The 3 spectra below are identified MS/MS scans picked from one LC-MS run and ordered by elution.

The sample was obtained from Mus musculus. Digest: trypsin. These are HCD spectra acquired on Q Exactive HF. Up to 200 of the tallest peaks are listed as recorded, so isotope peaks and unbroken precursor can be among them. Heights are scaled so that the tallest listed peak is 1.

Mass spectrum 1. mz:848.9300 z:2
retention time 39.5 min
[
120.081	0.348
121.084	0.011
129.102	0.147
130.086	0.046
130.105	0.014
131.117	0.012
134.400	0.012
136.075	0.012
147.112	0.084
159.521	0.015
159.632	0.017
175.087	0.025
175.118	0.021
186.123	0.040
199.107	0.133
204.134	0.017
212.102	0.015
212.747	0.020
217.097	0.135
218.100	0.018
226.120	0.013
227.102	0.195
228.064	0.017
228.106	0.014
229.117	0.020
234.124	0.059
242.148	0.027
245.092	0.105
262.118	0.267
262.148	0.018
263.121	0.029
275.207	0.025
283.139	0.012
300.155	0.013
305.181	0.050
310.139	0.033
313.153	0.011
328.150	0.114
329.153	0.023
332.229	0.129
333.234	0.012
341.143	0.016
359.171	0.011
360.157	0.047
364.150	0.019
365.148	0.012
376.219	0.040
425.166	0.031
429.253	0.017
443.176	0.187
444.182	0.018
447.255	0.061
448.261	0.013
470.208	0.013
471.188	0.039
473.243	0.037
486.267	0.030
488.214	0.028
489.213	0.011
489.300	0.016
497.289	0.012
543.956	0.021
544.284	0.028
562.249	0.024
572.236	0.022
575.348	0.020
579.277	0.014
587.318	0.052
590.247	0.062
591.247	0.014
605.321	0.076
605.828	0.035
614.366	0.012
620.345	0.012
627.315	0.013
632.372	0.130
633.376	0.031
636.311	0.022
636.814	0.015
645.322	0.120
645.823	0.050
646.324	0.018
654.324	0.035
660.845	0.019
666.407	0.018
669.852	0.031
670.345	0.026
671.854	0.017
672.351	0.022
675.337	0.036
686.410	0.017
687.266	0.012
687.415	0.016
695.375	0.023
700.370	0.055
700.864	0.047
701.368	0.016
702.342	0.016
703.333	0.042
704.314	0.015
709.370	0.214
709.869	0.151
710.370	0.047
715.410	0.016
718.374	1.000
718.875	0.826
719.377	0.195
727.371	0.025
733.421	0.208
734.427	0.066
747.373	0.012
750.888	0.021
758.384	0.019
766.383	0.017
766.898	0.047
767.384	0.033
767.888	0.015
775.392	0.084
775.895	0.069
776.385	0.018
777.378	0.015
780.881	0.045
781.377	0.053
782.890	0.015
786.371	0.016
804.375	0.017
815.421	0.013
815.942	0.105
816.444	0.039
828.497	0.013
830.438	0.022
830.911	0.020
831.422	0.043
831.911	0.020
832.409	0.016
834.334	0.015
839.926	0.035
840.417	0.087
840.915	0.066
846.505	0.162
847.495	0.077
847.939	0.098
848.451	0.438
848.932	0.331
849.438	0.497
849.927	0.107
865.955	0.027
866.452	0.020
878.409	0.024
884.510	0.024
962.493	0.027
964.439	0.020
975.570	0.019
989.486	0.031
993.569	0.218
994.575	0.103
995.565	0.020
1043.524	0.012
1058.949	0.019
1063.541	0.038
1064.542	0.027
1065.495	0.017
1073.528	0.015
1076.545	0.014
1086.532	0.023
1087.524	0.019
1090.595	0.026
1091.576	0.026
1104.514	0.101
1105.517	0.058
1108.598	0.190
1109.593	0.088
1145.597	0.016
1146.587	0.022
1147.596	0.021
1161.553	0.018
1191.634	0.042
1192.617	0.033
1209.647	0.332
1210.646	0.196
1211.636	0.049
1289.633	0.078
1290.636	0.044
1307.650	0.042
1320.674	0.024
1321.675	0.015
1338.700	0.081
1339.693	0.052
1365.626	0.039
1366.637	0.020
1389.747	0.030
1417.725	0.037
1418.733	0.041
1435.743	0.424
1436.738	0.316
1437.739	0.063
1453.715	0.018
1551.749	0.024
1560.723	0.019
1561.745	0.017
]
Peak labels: y1 at 147.112; y2 at 275.207; y3 at 332.229; y4 at 447.255; y5 at 575.348; y6 at 632.372; y7 at 733.421; y8 at 846.505; y9 at 993.569; y9^2 at 497.289; y10 at 1108.598; y11 at 1209.647; y11^2 at 605.321; y12 at 1338.700; y12^2 at 669.852; y13 at 1435.743; y13^2 at 718.374; y14^2 at 775.392; b2 at 262.118; b3 at 359.171; b4 at 488.214; b8 at 964.439; b9 at 1065.495; b12 at 1365.626; y1-H2O at 129.102; y1-NH3 at 130.086; y6-H2O at 614.366; y7-H2O at 715.410; y8-H2O at 828.497; y9-H2O at 975.570; y10-H2O at 1090.595; y10-NH3 at 1091.576; y11-H2O at 1191.634; y11-NH3 at 1192.617; y12-H2O at 1320.674; y12-H2O^2 at 660.845; y13-H2O at 1417.725; y13-H2O^2 at 709.370; y14-H2O^2 at 766.383; b2-NH3 at 245.092; b4-H2O at 470.208; b4-NH3 at 471.188; b5-NH3 at 572.236; b6-NH3 at 687.266; b7-NH3 at 834.334; a2 at 234.124; p-H2O^2 at 839.926; p-NH3^2 at 840.417; p^2 at 848.932; int GK at 186.123; int PE-CO at 199.107; int NP at 212.102; int PE at 227.102; int PET-H2O at 310.139; int PET at 328.150; int NPE at 341.143; int TDF at 364.150; int PETD at 443.176; int PETDF at 590.247; int PETDFL at 703.333; immonium F at 120.081; immonium F M+1 at 121.084; y1-H2O M+1 at 130.105; int PE M+1 at 228.106; b2 M+1 at 263.121; int PET M+1 at 329.153; y3 M+1 at 333.234; int PETD M+1 at 444.182; y4 M+1 at 448.261; b4 M+1 at 489.213; int PETDF M+1 at 591.247; y11^2 M+1 at 605.828; y6 M+1 at 633.376; y13-H2O^2 M+1 at 709.869; y13-H2O^2 M+2 at 710.370; y13^2 M+1 at 718.875; y13^2 M+2 at 719.377; y7 M+1 at 734.427; y14^2 M+1 at 775.895; p-NH3^2 M+1 at 840.915; p^2 M+1 at 849.438; y9 M+1 at 994.575; y10 M+1 at 1109.593; y11 M+1 at 1210.646; y12-H2O M+1 at 1321.675; y12 M+1 at 1339.693; b12 M+1 at 1366.637; y13-H2O M+1 at 1418.733; y13 M+1 at 1436.738; y13 M+2 at 1437.739
Best match: FNPETDFLTGKDGKK
ID confidence: high
Modifications: none; Elemental formula: C76H117N19O25; Mass error: -0.8 ppm; Share of listed intensity explained: 71%; Protein match: Aconitate hydratase, mitochondrial (Aco2, Q99KI0)

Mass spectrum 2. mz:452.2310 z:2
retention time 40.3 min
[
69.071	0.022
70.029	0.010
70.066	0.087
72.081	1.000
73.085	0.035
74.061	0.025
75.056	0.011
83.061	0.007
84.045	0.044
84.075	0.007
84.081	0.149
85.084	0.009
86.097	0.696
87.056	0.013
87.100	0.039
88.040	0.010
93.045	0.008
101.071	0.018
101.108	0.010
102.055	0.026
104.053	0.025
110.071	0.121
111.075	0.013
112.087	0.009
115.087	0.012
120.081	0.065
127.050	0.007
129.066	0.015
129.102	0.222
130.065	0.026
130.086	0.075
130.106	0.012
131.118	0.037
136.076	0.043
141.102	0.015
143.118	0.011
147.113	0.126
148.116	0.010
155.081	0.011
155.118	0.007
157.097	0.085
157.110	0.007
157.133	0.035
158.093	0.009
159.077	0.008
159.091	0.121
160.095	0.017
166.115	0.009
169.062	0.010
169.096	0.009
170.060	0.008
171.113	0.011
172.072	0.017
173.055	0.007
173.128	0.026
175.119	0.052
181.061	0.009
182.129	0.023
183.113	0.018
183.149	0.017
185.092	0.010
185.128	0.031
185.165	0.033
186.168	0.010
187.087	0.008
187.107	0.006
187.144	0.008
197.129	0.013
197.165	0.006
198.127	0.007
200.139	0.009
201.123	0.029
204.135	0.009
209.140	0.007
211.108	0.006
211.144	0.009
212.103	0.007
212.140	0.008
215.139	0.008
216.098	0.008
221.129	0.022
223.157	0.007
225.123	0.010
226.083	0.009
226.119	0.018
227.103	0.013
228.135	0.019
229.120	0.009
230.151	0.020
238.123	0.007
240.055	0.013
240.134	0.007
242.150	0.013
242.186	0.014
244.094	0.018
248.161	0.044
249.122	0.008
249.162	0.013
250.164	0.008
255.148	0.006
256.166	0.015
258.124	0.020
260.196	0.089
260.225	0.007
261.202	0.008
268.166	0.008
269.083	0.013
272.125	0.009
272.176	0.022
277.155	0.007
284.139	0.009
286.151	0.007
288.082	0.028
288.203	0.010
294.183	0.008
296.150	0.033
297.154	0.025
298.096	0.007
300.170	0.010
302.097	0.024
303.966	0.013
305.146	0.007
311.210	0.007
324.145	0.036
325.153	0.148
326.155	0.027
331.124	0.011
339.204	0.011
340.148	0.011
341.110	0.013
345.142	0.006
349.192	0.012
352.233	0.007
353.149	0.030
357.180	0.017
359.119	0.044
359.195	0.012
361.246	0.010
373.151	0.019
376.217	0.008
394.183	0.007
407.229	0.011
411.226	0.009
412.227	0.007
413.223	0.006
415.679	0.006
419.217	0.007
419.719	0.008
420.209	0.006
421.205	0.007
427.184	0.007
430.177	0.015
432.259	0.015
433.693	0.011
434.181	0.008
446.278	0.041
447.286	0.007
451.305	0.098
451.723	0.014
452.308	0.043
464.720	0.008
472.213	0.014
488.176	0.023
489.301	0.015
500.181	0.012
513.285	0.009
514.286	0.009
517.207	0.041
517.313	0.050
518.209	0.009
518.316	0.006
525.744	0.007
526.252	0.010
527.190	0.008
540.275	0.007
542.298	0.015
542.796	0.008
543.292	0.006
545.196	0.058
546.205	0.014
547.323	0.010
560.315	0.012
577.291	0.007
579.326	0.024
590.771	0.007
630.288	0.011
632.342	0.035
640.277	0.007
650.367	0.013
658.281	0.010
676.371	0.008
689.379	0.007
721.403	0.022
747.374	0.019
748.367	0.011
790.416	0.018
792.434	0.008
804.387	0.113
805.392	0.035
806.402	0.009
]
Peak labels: y1 at 147.113; y2 at 260.196; y3 at 446.278; y4 at 517.313; y5 at 632.342; y6 at 747.374; y7 at 804.387; b2 at 157.097; b3 at 272.125; y1-NH3 at 130.086; y2-H2O at 242.186; y7-NH3^2 at 394.183; a2 at 129.102; int GD at 173.055; int AW at 258.124; int WI-CO at 272.176; int GDD at 288.082; int WI at 300.170; int DDA at 302.097; int GDDA at 359.119; int DAW at 373.151; int DDAW at 488.176; immonium V at 72.081; immonium K-NH3 at 84.081; immonium L/I at 86.097; immonium D at 88.040; immonium K at 101.108; immonium W at 159.091; immonium V M+1 at 73.085; immonium K-NH3 M+1 at 85.084; immonium L/I M+1 at 87.100; a2 M+1 at 130.106; y1 M+1 at 148.116; immonium W M+1 at 160.095; y2 M+1 at 261.202; y4 M+1 at 518.316; y7 M+1 at 805.392; y7 M+2 at 806.402
Best match: VGDDAWIK
ID confidence: high
Modifications: none; Elemental formula: C41H62N10O13; Mass error: -2.6 ppm; Share of listed intensity explained: 55%; Protein match: Titin (Ttn, A2ASS6)

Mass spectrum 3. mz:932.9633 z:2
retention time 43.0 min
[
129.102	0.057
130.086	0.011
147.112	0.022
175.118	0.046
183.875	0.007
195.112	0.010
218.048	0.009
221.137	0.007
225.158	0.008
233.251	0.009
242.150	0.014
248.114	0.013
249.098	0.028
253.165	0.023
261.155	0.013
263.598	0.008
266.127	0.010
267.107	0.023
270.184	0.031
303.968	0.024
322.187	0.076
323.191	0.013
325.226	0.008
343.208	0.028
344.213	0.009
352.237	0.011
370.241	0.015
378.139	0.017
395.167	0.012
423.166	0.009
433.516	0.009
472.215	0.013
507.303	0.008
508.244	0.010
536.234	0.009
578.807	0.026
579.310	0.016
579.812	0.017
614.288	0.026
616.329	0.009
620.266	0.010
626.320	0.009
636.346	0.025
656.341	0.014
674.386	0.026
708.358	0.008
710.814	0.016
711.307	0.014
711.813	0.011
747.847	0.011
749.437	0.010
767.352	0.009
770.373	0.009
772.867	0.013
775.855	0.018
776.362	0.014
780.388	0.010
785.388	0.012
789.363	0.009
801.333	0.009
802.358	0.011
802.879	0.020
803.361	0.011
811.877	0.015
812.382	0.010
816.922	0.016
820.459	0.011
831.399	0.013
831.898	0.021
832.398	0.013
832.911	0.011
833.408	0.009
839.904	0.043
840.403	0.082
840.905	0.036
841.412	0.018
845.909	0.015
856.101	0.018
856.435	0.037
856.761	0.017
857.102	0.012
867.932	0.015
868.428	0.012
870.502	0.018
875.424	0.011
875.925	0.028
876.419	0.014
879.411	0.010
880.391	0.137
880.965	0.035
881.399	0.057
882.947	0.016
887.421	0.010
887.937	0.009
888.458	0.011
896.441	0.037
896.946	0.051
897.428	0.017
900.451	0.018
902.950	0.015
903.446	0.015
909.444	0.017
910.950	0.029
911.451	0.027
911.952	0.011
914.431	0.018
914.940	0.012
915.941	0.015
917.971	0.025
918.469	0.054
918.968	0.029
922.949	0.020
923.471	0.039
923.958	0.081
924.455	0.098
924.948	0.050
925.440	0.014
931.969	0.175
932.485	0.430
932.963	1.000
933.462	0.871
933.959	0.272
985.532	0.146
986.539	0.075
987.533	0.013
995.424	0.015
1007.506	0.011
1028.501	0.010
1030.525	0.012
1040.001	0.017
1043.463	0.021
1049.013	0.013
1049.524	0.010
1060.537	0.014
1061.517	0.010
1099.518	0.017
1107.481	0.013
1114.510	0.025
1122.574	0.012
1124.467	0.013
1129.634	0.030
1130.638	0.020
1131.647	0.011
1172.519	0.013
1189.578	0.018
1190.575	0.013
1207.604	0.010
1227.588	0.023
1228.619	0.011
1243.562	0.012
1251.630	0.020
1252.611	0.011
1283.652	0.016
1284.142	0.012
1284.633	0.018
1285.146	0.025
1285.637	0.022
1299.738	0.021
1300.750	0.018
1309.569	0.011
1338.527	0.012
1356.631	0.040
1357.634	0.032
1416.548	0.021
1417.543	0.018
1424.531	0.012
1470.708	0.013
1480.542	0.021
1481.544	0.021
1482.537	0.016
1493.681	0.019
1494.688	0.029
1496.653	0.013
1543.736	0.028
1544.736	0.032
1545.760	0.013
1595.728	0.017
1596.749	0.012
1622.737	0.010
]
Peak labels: y1 at 175.118; y2 at 322.187; y4 at 614.288; y6 at 880.391; y7 at 995.424; y8 at 1124.467; y12 at 1496.653; y13 at 1595.728; b8 at 870.502; b9 at 985.532; b10 at 1122.574; b11 at 1251.630; b11^2 at 626.320; b13 at 1543.736; b14^2 at 845.909; y13-H2O^2 at 789.363; b2-NH3 at 253.165; b3-NH3 at 352.237; p-H2O^2 at 923.958; p^2 at 932.963; y2 M+1 at 323.191; y6 M+1 at 881.399; p-H2O^2 M+1 at 924.455; p^2 M+1 at 933.462; p^2 M+2 at 933.959; b9 M+1 at 986.539; b13 M+1 at 1544.736
Best match: LRVTGLTEDHEYEFR
ID confidence: high
Modifications: none; Elemental formula: C82H125N23O27; Mass error: +0.3 ppm; Share of listed intensity explained: 49%; Protein match: Titin (Ttn, A2ASS6)